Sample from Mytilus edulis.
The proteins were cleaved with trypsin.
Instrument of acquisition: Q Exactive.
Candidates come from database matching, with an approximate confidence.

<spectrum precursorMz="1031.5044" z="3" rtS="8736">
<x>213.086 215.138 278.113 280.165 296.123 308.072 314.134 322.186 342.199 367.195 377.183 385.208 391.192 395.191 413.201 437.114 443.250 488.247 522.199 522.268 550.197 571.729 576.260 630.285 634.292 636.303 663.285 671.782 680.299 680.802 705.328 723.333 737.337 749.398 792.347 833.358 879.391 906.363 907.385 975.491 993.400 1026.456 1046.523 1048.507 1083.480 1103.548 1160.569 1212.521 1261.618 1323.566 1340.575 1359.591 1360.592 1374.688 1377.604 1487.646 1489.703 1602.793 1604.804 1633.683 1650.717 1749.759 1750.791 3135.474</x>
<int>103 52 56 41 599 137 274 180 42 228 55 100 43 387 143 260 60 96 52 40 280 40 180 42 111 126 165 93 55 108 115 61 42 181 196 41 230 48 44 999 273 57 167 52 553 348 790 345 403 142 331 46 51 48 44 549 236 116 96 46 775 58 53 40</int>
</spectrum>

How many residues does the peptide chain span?
The peptide is 28 residues long.

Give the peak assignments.
215.14 → internal TI
308.07 → b2
322.19 → y2
342.20 → internal ILD
385.21 → internal PSVT
437.11 → b3
443.25 → internal TILD
488.25 → y8²⁺
522.27 → y4
550.20 → b4
636.30 → y5
663.29 → b5
749.40 → y6
906.36 → b7
975.49 → y8
993.40 → b8
1026.46 → b9-CH4SO
1046.52 → y9
1103.55 → y10
1160.57 → y11
1261.62 → y12
1359.59 → b12-H2O
1360.59 → b12-NH3
1374.69 → y13
1377.60 → b12
1489.70 → y14
1602.79 → y15

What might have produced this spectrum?
* C[Carbamidomethyl]M[Oxidation]EILENSPSVTILDLTGGAPELNAEFR [confident]

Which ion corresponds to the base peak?
Ion y8 is the peak at m/z 975.491: the last 8 residues (PELNAEFR), charge 1+.

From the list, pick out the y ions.
y2, y4, y5, y6, y8, y9, y10, y11, y12, y13, y14 and y15.

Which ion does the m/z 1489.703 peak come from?
m/z 1489.703 represents y14, namely the last 14 residues (DLTGGAPELNAEFR), charge 1+.

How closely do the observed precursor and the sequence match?
The m/z should be 1031.5020 in theory, so the error is +2.3 ppm.